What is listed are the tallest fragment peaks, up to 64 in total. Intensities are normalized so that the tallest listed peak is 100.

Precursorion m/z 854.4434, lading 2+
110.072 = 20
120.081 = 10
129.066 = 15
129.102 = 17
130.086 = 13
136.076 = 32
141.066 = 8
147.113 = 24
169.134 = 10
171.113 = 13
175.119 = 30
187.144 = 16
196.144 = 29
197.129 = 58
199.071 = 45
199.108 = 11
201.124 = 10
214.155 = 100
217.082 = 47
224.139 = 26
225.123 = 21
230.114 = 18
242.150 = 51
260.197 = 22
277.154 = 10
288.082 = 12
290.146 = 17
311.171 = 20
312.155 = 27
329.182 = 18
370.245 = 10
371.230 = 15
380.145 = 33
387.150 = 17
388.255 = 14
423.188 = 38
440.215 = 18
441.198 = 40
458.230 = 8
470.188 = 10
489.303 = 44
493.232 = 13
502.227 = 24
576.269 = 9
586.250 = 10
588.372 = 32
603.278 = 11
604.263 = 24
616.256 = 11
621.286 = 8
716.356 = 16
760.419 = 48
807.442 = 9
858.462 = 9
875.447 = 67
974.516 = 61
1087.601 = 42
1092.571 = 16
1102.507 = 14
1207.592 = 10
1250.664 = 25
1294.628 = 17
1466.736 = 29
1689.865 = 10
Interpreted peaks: 147.113 y1, 260.197 y2, 388.255 y3, 489.303 y4, 588.372 y5, 760.419 y7, 875.447 y8, 974.516 y9, 1087.601 y10, 1250.664 y11, 1466.736 y13, 242.150 b2, 329.182 b3, 621.286 b5, 129.102 y1-H2O, 130.086 y1-NH3, 370.245 y3-H2O, 371.230 y3-NH3, 224.139 b2-H2O, 225.123 b2-NH3, 311.171 b3-H2O, 312.155 b3-NH3, 440.215 b4-H2O, 441.198 b4-NH3, 603.278 b5-H2O, 604.263 b5-NH3, 716.356 b6-H2O, 1102.507 b10-H2O, 214.155 a2, 199.071 int. SE-H2O, 201.124 int. LS, 217.082 int. SE, 230.114 int. TQ, 277.154 int. YL, 288.082 int. DGD, 380.145 int. SEY, 387.150 int. VDGD, 493.232 int. LSEY, 136.076 immonium Y
Putative peptide: QLSEYLVDGDVTQIK 0.99
Mods: none | Monoisotopic mass: 1706.8727 Da | Error: -0.3 ppm | Matched intensity: 72%

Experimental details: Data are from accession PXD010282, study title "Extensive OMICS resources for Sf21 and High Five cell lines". The study covers Spodoptera frugiperda and Trichoplusia ni. Sample details: strain: Sf21; material: cells; extract: tryptic peptides, high pH reversed-phase prefractionated; method: MaxQuant Andromeda peak list, HCD FTMS. The digest was prepared with trypsin. The peak lists were processed by MaxQuant, which moves fragments of known charge to their 1+ m/z.